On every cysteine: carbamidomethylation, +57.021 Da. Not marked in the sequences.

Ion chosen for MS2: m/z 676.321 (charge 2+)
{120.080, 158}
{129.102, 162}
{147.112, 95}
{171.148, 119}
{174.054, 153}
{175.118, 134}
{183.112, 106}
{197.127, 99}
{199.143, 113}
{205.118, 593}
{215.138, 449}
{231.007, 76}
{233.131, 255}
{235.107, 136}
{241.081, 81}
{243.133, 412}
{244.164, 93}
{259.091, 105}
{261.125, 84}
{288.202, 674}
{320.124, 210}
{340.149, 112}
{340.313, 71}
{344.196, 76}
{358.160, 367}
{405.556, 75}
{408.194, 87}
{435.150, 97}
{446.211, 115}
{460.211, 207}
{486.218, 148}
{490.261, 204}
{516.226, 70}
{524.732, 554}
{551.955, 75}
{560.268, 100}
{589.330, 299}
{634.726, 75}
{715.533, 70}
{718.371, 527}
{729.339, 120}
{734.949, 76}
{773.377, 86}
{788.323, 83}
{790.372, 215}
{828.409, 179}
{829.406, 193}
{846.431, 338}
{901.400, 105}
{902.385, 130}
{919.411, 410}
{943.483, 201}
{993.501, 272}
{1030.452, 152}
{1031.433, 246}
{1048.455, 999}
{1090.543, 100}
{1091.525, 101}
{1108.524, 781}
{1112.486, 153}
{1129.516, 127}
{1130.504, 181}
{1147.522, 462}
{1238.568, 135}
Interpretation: TW(diox)DKNLEEVVS, probability 0.90
PTMs: dioxidation on W2
Cleavages seen: 6 of 10
Organism: Flavobacterium johnsoniae
Measured neutral mass: 1350.627 Da
Ions assigned:
y2+ 205.118
b2+ 320.124
b3+ 435.150
b6+ 790.372
b7+ 919.411
b7++ 460.211
b8+ 1048.455
b8++ 524.732
b9+ 1147.522
b7-H2O+ 901.400
b7-NH3+ 902.385
b8-H2O+ 1030.452
b8-NH3+ 1031.433
b9-H2O+ 1129.516
b9-NH3+ 1130.504
int EEV-H2O 340.149
int EEV 358.160
int NLEE 486.218

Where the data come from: Organism: Flavobacterium johnsoniae UW101. Recorded for this sample: strain: UW101; extract: SDS-PAGE gel bands, trypsin digest. Protease used: trypsin. Source instrument: Orbitrap Fusion Lumos.